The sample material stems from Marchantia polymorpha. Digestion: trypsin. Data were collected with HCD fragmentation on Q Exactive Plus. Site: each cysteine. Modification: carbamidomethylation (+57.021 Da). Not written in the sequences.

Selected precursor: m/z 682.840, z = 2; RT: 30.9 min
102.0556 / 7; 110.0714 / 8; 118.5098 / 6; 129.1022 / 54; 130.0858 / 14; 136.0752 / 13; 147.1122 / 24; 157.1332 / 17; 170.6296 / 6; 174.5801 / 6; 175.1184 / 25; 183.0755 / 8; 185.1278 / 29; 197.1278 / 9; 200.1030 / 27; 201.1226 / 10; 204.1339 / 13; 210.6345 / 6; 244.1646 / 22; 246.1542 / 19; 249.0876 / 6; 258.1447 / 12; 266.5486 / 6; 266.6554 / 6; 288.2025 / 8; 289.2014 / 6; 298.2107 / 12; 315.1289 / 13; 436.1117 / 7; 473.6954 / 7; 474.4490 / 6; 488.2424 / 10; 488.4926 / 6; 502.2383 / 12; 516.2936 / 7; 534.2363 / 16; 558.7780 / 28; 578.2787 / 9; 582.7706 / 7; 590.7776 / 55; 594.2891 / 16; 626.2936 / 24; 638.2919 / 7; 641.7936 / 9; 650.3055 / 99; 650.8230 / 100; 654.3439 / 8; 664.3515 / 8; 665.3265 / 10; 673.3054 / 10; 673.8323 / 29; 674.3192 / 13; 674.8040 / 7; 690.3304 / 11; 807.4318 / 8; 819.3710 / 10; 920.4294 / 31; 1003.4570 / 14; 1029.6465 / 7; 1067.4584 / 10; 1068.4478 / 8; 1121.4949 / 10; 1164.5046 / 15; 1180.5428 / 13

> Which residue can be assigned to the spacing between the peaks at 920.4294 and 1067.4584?
The match is methionine (M) with oxidation: gap 147.0290, residue mass 147.0354.

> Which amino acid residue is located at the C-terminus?
K, lysine.

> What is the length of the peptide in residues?
11 residues in total.

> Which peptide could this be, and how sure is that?
LALM[Oxidation]TEEEREK (99%)

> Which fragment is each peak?
102.0556,E immonium
129.1022,y1-H2O
130.0858,y1-NH3
147.1122,y1
157.1332,a2
185.1278,b2
258.1447,y2-H2O
298.2107,b3
502.2383,y8-CH4SO++
534.2363,y8++
558.7780,y9-CH4SO++
590.7776,y9++
626.2936,y10++
673.3054,y5-NH3
673.8323,p-H2O++
674.3192,p-NH3++
690.3304,y5
819.3710,y6
920.4294,y7
1003.4570,y8-CH4SO
1067.4584,y8
1180.5428,y9

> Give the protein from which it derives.
tRNA (guanine(9)-N(1))-methyltransferase (AXG93_1962s1330, A0A176WGK1), residues 149 to 159.

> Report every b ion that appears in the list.
b2 and b3.

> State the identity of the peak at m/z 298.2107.
m/z 298.2107 is labelled b3, which refers to the first 3 residues (LAL), charge 1+.